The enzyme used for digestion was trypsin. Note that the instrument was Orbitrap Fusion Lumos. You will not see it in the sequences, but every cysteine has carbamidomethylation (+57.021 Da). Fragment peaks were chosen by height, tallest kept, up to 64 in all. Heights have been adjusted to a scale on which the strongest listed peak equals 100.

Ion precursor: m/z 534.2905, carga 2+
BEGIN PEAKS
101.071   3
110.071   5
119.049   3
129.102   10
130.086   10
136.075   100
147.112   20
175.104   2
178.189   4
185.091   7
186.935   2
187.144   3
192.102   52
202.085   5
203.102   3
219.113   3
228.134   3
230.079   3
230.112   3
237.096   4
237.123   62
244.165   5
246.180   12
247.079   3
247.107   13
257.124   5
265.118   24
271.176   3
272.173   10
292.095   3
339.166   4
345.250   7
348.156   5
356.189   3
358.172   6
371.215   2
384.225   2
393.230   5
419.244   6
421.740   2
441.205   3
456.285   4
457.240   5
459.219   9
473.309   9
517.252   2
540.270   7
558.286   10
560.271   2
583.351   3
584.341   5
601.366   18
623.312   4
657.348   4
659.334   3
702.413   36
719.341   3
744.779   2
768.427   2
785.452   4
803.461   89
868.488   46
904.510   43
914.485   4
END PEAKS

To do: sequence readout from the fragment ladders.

Taking the precursor at m/z 534.2905 with its charge of 2+, we get a neutral mass of 1066.566 Da.

Take water plus a proton (19.018) as the start and read the y series from the C-terminus:
y1 147.112: +128.094 = K
y2 246.180: +99.068 = V
y3 345.250: +99.070 = V
y4 473.309: +128.059 = Q
y5 601.366: +128.057 = Q
y6 702.413: +101.047 = T
y7 803.461: +101.048 = T
y8 904.510: +101.049 = T
The last y ion falls 163.06 short of MH+, which corresponds to Y

The peptide YTTTQQVVK is the match, with a theoretical mass of 1066.566 Da.

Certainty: 99%
Fragment ions:
136.075 imm. Y
803.461 y7
237.123 a2
904.510 y8
702.413 y6
265.118 b2
147.112 y1
601.366 y5
247.107 b2-H2O
246.180 y2
130.086 y1-NH3
129.102 y1-H2O
473.309 y4
459.219 int(TTQQ)
345.250 y3
185.091 int(TT-H2O)
358.172 int(TQQ)
348.156 b3-H2O
457.240 int(TQQV)
257.124 int(QQ)
393.230 y7-H2O++
584.341 y5-NH3
785.452 y7-H2O
456.285 y4-NH3
228.134 int(QV)
203.102 int(TT)
230.112 int(TQ)
101.071 imm. Q